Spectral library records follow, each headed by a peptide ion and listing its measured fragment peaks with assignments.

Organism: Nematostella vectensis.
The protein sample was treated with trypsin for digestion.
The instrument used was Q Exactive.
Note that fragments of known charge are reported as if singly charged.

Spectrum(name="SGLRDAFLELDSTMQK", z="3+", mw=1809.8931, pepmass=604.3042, mz_values=[129.102, 130.086, 136.076, 143.118, 147.113, 159.092, 171.113, 175.120, 183.113, 183.149, 197.128, 201.123, 215.139, 228.134, 229.121, 229.155, 233.093, 233.165, 243.133, 244.166, 249.160, 258.145, 261.160, 263.139, 272.175, 275.171, 279.098, 301.174, 340.147, 341.218, 342.239, 343.162, 357.176, 359.205, 373.186, 406.212, 507.258, 594.292, 600.343, 621.302, 667.335, 685.353, 699.415, 709.317, 719.383, 747.377, 753.399, 805.389, 809.377, 812.499, 822.401, 832.468, 834.378, 860.461, 883.471, 901.452, 910.478, 926.542, 942.435, 947.468, 951.442, 961.511, 967.521, 989.504], intensity_values=[0.16, 0.08, 0.44, 0.11, 0.11, 0.27, 0.11, 0.07, 0.06, 0.06, 0.09, 0.08, 0.13, 0.12, 0.06, 0.50, 0.06, 0.10, 0.12, 0.07, 0.08, 0.11, 0.11, 0.76, 0.15, 0.10, 0.08, 0.07, 0.07, 0.08, 0.08, 0.07, 0.08, 0.09, 0.09, 0.11, 0.09, 0.24, 0.14, 0.11, 0.12, 0.06, 0.21, 0.45, 0.48, 1.00, 0.13, 0.07, 0.08, 0.08, 0.34, 0.24, 0.08, 0.45, 0.07, 0.19, 0.12, 0.14, 0.07, 0.15, 0.21, 0.14, 0.09, 0.53], label=["y1-H2O", "y1-NH3", "", "", "y1", "", "", "", "", "", "", "", "", "", "", "", "", "", "", "", "", "b3", "", "", "", "y2", "", "", "", "", "", "", "", "", "", "y3", "y4", "y5", "", "", "", "", "", "y6", "a7", "b7", "", "", "", "", "y7", "a8", "", "b8", "", "", "", "", "", "", "y8", "a9", "", "b9"])
Estimated confidence: 99%